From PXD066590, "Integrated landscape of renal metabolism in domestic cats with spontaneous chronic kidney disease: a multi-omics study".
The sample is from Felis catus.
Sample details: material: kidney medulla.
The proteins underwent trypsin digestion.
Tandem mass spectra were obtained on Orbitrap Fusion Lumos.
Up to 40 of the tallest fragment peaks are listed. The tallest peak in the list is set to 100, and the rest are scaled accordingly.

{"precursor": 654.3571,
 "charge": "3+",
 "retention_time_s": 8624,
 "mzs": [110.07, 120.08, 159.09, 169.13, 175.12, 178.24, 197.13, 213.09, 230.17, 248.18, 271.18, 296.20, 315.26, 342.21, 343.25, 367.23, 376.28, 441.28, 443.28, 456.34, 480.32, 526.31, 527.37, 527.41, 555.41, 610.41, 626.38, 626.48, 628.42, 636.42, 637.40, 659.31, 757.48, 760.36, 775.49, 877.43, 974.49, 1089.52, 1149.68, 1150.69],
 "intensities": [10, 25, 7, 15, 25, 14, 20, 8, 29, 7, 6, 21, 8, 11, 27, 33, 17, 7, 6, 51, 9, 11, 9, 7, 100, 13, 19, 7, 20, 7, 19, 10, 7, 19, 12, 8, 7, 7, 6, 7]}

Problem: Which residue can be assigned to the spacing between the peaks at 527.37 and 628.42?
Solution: That is a gap of 101.05, so it matches threonine (T) (residue mass 101.05).

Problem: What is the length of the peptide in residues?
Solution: 15 residues long.

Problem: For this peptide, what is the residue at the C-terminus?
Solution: Arginine, symbol R.

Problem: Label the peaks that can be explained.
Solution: 175.12 -> y1; 659.31 -> y5; 760.36 -> y6; 974.49 -> y8; 1089.52 -> y9; 343.25 -> b1; 456.34 -> b2; 527.37 -> b3; 628.42 -> b4; 775.49 -> b5; 610.41 -> b4-H2O; 757.48 -> b5-H2O; 315.26 -> a1; 120.08 -> imm F; 230.17 -> whole tag

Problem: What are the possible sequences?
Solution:
#1 [TMT6plex]-LIATFPDTLTYSAYR | confident